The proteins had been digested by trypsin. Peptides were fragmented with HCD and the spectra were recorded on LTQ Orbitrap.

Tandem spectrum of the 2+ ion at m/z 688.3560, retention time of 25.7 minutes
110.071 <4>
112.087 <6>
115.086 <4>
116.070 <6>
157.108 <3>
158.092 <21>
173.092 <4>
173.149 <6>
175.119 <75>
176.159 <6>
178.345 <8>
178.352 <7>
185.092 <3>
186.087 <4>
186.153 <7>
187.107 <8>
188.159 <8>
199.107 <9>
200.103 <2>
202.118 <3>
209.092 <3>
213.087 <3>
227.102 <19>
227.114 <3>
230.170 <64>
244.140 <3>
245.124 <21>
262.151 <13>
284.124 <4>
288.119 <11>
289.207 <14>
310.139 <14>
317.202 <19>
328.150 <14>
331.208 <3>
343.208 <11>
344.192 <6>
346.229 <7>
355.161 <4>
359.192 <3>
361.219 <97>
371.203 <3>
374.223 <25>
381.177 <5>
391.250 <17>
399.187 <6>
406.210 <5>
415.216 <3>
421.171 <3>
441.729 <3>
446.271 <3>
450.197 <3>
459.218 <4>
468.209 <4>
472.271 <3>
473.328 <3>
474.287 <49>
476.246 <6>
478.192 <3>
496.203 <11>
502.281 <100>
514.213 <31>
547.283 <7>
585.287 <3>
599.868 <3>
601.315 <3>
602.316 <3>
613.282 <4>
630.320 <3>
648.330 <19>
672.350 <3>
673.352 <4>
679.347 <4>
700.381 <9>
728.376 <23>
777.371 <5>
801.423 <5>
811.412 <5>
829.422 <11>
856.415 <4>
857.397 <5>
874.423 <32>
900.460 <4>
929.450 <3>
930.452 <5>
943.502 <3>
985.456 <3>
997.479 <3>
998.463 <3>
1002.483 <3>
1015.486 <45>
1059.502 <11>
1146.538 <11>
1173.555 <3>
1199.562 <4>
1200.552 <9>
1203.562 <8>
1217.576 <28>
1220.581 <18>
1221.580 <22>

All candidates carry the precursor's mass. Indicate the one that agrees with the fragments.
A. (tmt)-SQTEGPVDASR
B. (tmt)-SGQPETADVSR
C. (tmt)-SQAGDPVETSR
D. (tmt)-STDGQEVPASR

(tmt)-SGQPETADVSR, candidate B.

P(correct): 0.99
Peak assignments:
R-NH3 immonium	112.087
y1-H2O	157.108
y1-NH3	158.092
int. TA	173.092
y1	175.119
int. GQ	186.087
int. VS	187.107
int. PE-CO	199.107
int. PE-H2O	209.092
int. PE	227.102
whole tag	230.170
y2-H2O	244.140
y2-NH3	245.124
y2	262.151
int. TAD	288.119
a1	289.207
int. PET-H2O	310.139
b1	317.202
int. PET	328.150
y3-H2O	343.208
y3-NH3	344.192
a2	346.229
int. QPE	355.161
y3	361.219
b2	374.223
int. PETA	399.187
y4-NH3	459.218
a3	474.287
y4	476.246
b3	502.281
int. PETAD	514.213
y5	547.283
int. PETADV	613.282
y6-H2O	630.320
y6	648.330
precursor-H2O 2+	679.347
a5	700.381
b5	728.376
y7	777.371
b6-H2O	811.412
b6	829.422
y8-H2O	856.415
y8-NH3	857.397
y8	874.423
b7	900.460
y9-NH3	985.456
b8-H2O	997.479
b8-NH3	998.463
y9	1002.483
b8	1015.486
y10	1059.502